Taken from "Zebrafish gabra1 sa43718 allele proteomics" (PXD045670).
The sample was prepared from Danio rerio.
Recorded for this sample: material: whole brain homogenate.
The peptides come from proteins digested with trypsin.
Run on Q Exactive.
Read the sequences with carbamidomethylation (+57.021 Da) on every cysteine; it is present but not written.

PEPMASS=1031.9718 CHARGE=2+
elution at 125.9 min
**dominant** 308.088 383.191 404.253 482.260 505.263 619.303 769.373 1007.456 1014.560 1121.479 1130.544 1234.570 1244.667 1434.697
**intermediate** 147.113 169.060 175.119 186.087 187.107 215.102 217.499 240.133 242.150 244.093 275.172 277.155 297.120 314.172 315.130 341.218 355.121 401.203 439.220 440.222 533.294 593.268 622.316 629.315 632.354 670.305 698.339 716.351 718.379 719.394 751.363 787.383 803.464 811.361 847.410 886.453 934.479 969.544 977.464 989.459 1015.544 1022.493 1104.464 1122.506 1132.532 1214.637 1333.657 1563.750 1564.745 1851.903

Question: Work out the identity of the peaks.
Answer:
147.11  y1
275.17  y3
505.26  y5
619.30  y6
718.38  y7
847.41  y8
1007.46  y9
1121.48  y10
1234.57  y11
1333.66  y12
1434.70  y13
1563.75  y14
186.09  b2
315.13  b3
1104.46  y10-NH3
169.06  b2-NH3
297.12  b3-H2O
355.12  b4-NH3
811.36  b8-H2O
1564.75  y14 iso1

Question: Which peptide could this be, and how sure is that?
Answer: ANEGQETVLNCEVNTEGAK - high, 99%

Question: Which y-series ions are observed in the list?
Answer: y1, y3, y5, y6, y7, y8, y9, y10, y11, y12, y13 and y14.

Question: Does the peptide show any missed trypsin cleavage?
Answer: No, none.

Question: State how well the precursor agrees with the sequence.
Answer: A theoretical m/z of 1031.9709 puts the error at +0.8 ppm.

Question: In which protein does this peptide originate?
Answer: Titin isoform X1 (ttn.2, A0AC58GHF7), residues 11290 to 11308.